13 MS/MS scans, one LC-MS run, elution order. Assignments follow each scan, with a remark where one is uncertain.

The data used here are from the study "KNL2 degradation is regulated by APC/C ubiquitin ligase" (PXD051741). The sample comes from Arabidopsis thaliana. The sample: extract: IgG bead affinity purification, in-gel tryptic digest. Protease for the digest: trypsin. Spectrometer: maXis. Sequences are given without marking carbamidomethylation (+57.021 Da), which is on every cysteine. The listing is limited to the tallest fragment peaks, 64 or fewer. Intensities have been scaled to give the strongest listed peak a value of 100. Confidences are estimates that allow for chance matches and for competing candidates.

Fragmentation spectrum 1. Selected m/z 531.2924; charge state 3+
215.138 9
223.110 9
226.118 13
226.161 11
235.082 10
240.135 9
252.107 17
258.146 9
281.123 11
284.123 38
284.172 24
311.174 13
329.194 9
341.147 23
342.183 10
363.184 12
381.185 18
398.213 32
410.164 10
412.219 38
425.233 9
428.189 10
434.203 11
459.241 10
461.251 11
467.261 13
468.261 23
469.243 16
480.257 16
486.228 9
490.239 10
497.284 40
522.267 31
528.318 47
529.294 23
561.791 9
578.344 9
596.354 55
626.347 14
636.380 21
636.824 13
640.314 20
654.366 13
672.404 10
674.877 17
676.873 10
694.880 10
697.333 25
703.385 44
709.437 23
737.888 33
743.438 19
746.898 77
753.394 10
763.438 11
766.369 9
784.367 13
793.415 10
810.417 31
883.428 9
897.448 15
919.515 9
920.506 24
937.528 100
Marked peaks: 284.172 y2, 398.213 y3, 497.284 y4, 596.354 y5, 709.437 y6, 937.528 y8, 626.347 y11²⁺, 674.877 y12²⁺, 703.385 y13²⁺, 746.898 y14²⁺, 883.428 b9, 381.185 y3-NH3, 480.257 y4-NH3, 920.506 y8-NH3, 694.880 y13-NH3²⁺, 737.888 y14-H2O²⁺, 226.118 b3-H2O, 240.135 int EK-H2O, 252.107 int NH, 258.146 int EK, 284.123 int PGE, 341.147 int GPGE, 342.183 int PMI, 412.219 int PGEK, 640.314 int PGEKPM, 654.366 int PMIVVN
ID: VSGPGEKPMIVVNHK (99%)

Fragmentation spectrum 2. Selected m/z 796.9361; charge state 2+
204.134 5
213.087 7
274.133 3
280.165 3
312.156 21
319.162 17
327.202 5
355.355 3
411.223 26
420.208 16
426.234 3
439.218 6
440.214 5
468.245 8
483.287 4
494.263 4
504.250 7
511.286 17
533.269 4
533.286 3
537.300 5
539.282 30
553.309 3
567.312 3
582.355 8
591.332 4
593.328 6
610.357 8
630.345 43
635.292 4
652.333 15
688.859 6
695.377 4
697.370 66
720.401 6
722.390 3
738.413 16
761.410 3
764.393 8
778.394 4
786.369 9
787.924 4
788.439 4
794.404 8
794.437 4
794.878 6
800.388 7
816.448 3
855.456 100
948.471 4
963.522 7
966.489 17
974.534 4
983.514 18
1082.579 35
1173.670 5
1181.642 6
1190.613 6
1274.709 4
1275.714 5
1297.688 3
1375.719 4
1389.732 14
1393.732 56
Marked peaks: 204.134 y2, 319.162 y3, 420.208 y4, 533.286 y5, 630.345 y6, 855.456 y8, 983.514 y9, 1082.579 y10, 1181.642 y11, 591.332 y11²⁺, 1393.732 y13, 697.370 y13²⁺, 761.410 y14²⁺, 511.286 b5, 610.357 b6, 738.413 b7, 963.522 b9, 1173.670 b11, 1274.709 b12, 1389.732 b13, 695.377 b13²⁺, 966.489 y9-NH3, 1375.719 y13-H2O, 688.859 y13-NH3²⁺, 280.165 b3-NH3, 494.263 b5-NH3, 593.328 b6-NH3, 720.401 b7-H2O, 787.924 parent-H2O²⁺, 213.087 int PD, 312.156 int PDV, 327.202 int VVQ, 411.223 int PDVV, 537.300 int PQPLT, 539.282 int PDVVQ, 652.333 int PQPLTN(+0.98), 1275.714 b12 13C
ID: AKPDVVQPQPLTN(+0.98)GK (99%)

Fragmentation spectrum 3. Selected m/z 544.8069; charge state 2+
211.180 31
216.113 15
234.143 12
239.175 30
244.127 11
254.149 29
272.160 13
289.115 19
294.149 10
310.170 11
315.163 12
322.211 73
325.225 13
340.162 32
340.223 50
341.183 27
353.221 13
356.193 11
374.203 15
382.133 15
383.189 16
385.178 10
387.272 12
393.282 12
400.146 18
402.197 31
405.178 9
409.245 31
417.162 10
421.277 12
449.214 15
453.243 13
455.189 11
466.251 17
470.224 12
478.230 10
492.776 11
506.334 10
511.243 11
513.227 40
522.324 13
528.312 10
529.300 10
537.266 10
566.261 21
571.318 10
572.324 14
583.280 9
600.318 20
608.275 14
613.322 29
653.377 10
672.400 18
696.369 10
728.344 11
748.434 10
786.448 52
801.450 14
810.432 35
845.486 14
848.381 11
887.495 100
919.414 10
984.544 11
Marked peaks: 506.334 y4, 748.434 y6, 845.486 y7, 244.127 b2, 341.183 b3, 583.280 b5, 696.369 b6, 566.261 b5-NH3
ID: KDPNQLFVK (30%)

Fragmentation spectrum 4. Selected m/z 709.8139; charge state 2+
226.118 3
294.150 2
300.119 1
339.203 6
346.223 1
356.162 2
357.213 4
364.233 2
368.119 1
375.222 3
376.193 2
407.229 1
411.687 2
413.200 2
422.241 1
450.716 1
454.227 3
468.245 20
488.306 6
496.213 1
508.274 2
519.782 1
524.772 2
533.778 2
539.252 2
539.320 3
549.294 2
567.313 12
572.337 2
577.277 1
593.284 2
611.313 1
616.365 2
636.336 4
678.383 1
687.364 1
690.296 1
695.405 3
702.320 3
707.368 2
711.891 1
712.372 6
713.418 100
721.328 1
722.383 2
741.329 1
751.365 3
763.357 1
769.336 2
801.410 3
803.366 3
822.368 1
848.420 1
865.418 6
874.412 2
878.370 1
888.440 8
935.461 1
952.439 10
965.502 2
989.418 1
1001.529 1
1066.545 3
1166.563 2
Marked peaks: 376.193 y3, 539.252 y4, 702.320 y5, 803.366 y6, 874.412 y7, 989.418 y8
ID: LSDNN(+0.98)ATYYSNR (65%); LSDN(+0.98)NATYYSNR (15%)
The fragments leave the site open.

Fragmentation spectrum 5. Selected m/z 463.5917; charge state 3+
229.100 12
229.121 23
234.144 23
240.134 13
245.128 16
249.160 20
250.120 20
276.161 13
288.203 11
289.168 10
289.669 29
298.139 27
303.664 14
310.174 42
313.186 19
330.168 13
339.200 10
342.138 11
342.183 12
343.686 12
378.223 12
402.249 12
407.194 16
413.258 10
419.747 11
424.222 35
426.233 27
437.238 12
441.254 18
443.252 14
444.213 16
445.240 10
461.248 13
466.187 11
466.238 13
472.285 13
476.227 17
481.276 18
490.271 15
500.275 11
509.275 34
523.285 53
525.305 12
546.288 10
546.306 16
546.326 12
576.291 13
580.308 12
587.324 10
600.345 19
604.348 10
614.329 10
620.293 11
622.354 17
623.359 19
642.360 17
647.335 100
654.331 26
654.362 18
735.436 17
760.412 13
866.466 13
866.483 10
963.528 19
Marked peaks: 310.174 y2, 424.222 y3, 622.354 y5, 735.436 y6, 963.528 y8, 546.326 y9²⁺, 298.139 b3, 426.233 b4, 523.285 b5, 654.331 b6, 866.483 b8, 407.194 y3-NH3, 313.186 int VVN, 342.183 int PMI, 441.254 int PMIV, 654.362 int PMIVVN
ID: PAEKPMIVVNYK (99%)

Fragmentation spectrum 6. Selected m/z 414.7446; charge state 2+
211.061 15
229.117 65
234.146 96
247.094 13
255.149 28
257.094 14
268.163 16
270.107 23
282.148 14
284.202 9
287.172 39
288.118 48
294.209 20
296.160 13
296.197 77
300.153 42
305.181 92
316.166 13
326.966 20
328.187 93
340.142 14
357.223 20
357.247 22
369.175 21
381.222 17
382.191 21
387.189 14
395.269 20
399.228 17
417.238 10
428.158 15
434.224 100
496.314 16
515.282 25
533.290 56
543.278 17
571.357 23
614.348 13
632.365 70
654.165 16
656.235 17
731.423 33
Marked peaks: 234.146 y2, 305.181 y3, 434.224 y4, 533.290 y5, 632.365 y6, 731.423 y7, 296.197 b3, 395.269 b4, 287.172 y3-H2O, 515.282 y5-H2O, 614.348 y6-H2O, 229.117 int VE, 270.107 int EAS-H2O, 288.118 int EAS, 300.153 int VEA, 328.187 int VVE, 387.189 int VEAS
ID: PVVVEASK (99%)

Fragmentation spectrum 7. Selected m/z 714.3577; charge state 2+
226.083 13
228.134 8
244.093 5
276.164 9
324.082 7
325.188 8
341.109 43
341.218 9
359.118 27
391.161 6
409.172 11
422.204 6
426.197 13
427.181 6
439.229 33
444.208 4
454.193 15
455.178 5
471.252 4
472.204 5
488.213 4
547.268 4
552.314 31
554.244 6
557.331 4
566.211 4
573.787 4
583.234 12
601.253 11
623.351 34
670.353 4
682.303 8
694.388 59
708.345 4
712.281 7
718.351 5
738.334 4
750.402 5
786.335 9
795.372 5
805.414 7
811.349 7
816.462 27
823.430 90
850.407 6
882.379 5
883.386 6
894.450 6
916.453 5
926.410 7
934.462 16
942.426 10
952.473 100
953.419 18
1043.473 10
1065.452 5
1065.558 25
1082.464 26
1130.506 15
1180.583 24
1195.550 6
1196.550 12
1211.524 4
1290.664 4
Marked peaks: 601.253 y4, 786.335 y6, 942.426 y8, 1043.473 y9, 1130.506 y10, 712.281 y5-NH3
ID: AIISTGVGQHQMW (85%)

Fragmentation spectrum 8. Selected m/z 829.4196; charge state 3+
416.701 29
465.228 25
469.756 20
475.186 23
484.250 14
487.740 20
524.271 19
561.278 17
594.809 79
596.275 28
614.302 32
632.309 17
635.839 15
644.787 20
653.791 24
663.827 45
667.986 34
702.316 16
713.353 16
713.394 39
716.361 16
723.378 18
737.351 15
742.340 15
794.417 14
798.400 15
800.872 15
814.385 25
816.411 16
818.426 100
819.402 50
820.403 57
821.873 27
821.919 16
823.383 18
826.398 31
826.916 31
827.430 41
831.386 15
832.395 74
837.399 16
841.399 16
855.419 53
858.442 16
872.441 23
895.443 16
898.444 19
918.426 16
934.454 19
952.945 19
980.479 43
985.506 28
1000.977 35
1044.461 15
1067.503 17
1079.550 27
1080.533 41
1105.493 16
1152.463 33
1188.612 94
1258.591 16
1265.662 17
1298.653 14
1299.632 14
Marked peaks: 818.426 y8, 1188.612 y12, 594.809 y12²⁺, 816.411 y16²⁺, 742.340 b7, 855.419 b8, 1080.533 b10, 1298.653 b12, 985.506 y19-H2O²⁺, 596.275 b6-H2O, 934.454 b9-H2O, 827.430 a8
ID: EGLQAN(+0.98)QLPQFAPSSVPASSTVEK (50%)

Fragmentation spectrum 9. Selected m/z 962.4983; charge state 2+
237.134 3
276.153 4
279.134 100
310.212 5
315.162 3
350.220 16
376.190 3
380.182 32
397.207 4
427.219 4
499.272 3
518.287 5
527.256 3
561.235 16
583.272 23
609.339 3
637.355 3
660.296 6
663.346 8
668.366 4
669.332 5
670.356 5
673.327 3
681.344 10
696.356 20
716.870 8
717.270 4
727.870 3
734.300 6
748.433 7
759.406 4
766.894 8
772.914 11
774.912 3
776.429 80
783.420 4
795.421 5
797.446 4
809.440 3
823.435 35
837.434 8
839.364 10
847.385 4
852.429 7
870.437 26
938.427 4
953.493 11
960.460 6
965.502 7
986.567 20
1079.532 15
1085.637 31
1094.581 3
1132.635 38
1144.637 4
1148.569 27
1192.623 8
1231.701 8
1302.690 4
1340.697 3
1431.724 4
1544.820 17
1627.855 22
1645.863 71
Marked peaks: 279.134 y2, 380.182 y3, 839.364 y7, 938.427 y8, 1148.569 y10, 237.134 b2, 350.220 b3, 663.346 b6, 776.429 b7, 986.567 b9, 1085.637 b10, 1302.690 b12, 1431.724 b13, 1544.820 b14, 772.914 b14²⁺, 1645.863 b15, 823.435 b15²⁺, 1627.855 b15-H2O, 748.433 a7, 953.493 parent-H2O²⁺, 310.212 int PIV, 427.219 int LPSE, 637.355 int PSEIPI
ID: VHLPSEIPIVGCELTPY (99%)

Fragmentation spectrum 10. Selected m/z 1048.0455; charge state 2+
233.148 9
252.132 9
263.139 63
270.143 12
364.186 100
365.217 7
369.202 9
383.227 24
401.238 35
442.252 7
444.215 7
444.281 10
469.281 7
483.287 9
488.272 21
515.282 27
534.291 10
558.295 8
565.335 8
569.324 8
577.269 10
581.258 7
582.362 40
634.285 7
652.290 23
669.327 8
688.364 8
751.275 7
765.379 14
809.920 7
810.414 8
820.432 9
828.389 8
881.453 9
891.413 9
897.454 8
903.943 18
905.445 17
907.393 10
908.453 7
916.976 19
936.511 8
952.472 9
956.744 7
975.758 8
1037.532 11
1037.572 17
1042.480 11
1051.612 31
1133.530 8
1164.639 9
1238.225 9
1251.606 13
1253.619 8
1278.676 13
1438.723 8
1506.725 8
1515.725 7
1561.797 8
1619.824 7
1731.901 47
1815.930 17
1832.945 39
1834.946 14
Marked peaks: 263.139 y2, 364.186 y3, 534.291 y5, 582.362 b6, 936.511 b9, 1278.676 b12, 1561.797 b14, 1731.901 b16, 1832.945 b17, 565.335 b6-NH3, 1815.930 b17-NH3
ID: LVIAGQPEQLDNPWGITPF (90%)

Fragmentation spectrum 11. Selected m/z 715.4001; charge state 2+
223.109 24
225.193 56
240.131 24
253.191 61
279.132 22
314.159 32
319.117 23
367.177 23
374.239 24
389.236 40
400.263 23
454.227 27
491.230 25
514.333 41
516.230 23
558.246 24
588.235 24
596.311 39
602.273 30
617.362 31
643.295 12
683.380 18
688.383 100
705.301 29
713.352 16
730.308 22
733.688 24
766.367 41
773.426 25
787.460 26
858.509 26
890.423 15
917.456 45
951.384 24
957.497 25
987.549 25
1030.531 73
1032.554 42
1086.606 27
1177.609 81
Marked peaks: 374.239 y3, 917.456 y8, 1030.531 y9, 1177.609 y10, 253.191 b2, 400.263 b3, 957.497 b8, 225.193 a2
ID: (+26.02)-ILFLDDDVVVQK (35%)

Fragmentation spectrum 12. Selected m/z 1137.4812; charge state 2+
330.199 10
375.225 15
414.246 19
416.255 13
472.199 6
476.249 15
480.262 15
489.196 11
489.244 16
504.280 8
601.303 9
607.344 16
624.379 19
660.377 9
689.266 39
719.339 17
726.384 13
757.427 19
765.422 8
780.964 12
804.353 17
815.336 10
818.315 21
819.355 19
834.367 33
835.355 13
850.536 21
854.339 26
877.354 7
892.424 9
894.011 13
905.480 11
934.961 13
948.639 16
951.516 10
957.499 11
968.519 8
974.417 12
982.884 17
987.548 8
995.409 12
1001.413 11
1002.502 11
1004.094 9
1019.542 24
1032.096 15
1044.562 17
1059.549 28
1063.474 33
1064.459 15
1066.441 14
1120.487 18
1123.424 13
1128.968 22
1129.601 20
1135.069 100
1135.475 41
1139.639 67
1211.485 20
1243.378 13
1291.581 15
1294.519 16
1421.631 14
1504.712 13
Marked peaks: 476.249 y4, 719.339 y6, 834.367 y7, 1063.474 y9, 1291.581 y11, 489.196 b4, 854.339 b7, 1211.485 b10, 689.266 b6-H2O, 1294.519 b11-H2O, 1128.968 parent-NH3²⁺
ID: (+26.02)-TDVM(+15.99)SMFEDLTQDDQDSVR (30%); (+26.02)-TDVMSM(+15.99)FEDLTQDDQDSVR (5%)
The fragments leave the site open.

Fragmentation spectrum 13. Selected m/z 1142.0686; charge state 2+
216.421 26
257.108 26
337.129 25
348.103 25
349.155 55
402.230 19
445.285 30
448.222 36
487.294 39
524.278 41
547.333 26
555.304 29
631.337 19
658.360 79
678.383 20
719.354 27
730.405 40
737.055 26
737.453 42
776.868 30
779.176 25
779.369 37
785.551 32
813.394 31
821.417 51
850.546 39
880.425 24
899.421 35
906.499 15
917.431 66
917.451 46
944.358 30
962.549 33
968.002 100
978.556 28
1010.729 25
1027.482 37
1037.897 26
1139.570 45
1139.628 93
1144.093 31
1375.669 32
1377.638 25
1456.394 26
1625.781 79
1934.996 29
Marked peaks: 349.155 y3, 448.222 y4, 658.360 y6, 821.417 y7, 917.431 b8, 1625.781 b14, 1934.996 b17, 899.421 b8-H2O, 487.294 int LYPL
ID: EVVEEMLSPFTSLYPLVVAC (85%)